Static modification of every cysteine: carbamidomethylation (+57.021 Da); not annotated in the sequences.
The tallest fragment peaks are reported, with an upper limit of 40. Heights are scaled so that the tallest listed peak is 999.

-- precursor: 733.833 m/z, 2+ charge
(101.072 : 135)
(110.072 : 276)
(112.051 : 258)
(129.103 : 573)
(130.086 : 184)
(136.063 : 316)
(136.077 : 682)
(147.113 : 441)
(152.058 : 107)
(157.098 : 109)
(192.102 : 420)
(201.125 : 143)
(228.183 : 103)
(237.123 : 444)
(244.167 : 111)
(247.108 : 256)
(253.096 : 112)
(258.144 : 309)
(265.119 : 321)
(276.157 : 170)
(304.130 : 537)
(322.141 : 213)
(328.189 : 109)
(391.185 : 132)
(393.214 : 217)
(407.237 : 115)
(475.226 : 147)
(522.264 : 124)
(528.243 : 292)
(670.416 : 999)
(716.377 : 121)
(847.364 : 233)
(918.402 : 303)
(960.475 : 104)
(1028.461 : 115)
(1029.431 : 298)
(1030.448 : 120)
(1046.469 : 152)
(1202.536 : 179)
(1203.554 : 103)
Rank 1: YTGVQADGFHDEK (confidence 99%)
PTMs: none | Formula: C64H91N17O23 | Theoretical neutral mass: 1465.6474 Da | Matched intensity: 64% | Backbone bonds with an ion: 9 of 12 | Taxon: Caenorhabditis elegans
What each peak is: immonium Y = 136.077 | y_1-H2O = 129.103 | b_3-H2O = 304.130 | a_2 = 237.123 | y_1 = 147.113 | b_2 = 265.119 | y_2-H2O = 258.144 | y_8 = 918.402 | y_9-NH3 = 1029.431 | y_4 = 528.243 | immonium H = 110.072 | b_2-H2O = 247.108 | y_7 = 847.364 | b_3 = 322.141 | y_1-NH3 = 130.086 | y_11 = 1202.536 | y_2 = 276.157 | y_9 = 1046.469 | immonium Q = 101.072 | y_3 = 391.185 | y_9-H2O = 1028.461 | HD internal = 253.096 | GV internal = 157.098

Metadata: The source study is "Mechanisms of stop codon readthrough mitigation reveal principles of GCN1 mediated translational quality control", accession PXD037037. Species in the dataset: Caenorhabditis elegans and Homo sapiens. The protease used was trypsin. Precursors were fragmented using HCD; instrument: Q Exactive HF.